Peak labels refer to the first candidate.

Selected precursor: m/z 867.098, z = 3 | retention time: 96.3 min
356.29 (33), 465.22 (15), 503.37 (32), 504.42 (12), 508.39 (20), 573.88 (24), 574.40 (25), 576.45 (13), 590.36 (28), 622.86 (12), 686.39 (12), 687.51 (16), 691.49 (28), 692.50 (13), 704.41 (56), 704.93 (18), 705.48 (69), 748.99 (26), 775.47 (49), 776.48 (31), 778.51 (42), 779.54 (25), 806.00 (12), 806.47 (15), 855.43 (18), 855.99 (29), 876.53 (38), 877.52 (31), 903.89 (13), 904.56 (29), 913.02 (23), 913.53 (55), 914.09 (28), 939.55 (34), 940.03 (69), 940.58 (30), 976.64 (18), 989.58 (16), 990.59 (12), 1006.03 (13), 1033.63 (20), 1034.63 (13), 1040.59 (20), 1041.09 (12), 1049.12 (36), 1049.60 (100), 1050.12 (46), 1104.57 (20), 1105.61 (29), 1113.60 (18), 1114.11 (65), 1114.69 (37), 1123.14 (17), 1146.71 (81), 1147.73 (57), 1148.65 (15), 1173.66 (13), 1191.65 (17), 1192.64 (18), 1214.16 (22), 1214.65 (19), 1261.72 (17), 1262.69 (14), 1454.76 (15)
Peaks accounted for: y3+ (356.29), y4+ (503.37), y4+ 13C (504.42), b3+ (576.45), y5+ (590.36), y6-H2O+ (686.39), b4+ (691.49), b4+ 13C (692.50), y6+ (704.41), b11++ (704.93), y7+ (775.47), y7+ 13C (776.48), b5+ (778.51), b5+ 13C (779.54), b13++ (806.00), y8+ (876.53), b15++ (913.02), b16-H2O++ (939.55), b7+ (976.64), y9+ (989.58), y9+ 13C (990.59), b8+ (1033.63), b8+ 13C (1034.63), b18++ (1049.12), y10+ (1104.57), b19-H2O++ (1113.60), b9+ (1146.71), b9+ 13C (1147.73), y11+ (1191.65), b10+ (1261.72), b10+ 13C (1262.69)
Candidates:
  [+304.2071]-TGLDSPTGIDFSDITANSFTVH - 0.99
Mods: a TMTpro tag on the N-terminus | Matched intensity: 46% | Bonds covered: 16 of 21 | Precursor neutral mass: 2598.272 Da | Order not shown by the fragments: T1-L3, P6-T7, T20-H22

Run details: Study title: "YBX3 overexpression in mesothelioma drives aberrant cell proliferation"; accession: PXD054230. The material is from Homo sapiens. Sample details: material: cultured cells; extract: OOPS interface (RNA-bound proteins); mixed conditions: mesothelioma patient-derived cell lines 7T, 8T, 13T and healthy primary control cells. The protein sample was treated with trypsin for digestion. Run on Orbitrap Fusion Lumos, fragmented with CID. MS2 resolution: low (0.5 m/z tolerance).